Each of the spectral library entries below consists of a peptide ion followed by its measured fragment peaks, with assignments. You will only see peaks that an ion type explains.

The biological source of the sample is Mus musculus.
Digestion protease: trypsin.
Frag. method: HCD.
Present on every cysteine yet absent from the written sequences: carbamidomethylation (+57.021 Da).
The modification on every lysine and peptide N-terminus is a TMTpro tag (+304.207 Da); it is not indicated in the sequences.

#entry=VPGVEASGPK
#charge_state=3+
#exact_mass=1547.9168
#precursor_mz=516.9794
#	Product m/z	abundance	Ion
1	141.066	174	internal-AS-H2O
2	145.061	270	internal-SG
3	155.082	768	internal-PG
4	159.077	240	internal-AS
5	173.092	353	internal-EA-CO
6	183.077	715	internal-EA-H2O
7	201.087	264	internal-EA
8	229.119	371	internal-VE
9	254.150	369	internal-PGV
10	274.691	7979	y2++
11	303.202	1482	y3++
12	305.214	509	tag ion
13	346.718	259	y4++
14	373.231	367	y5-H2O++
15	376.289	748	a1
16	383.193	2673	internal-PGVE
17	404.283	9355	b1
18	451.321	3958	y1
19	454.230	324	internal-PGVEA
20	510.978	356	p-H2O+++
21	548.373	10000	y2
22	558.358	7217	b3
23	605.396	4873	y3
24	629.432	725	a4
25	657.426	7852	b4
26	674.417	440	y4-H2O
27	692.428	3945	y4
28	745.455	291	y5-H2O
29	758.476	204	a5
30	763.465	980	y5
31	786.470	4126	b5
32	857.507	1024	b6
33	874.499	175	y6-H2O
34	892.508	216	y6
35	944.539	651	b7
36	983.551	254	b8-H2O
37	1001.561	930	b8
P(correct): 0.99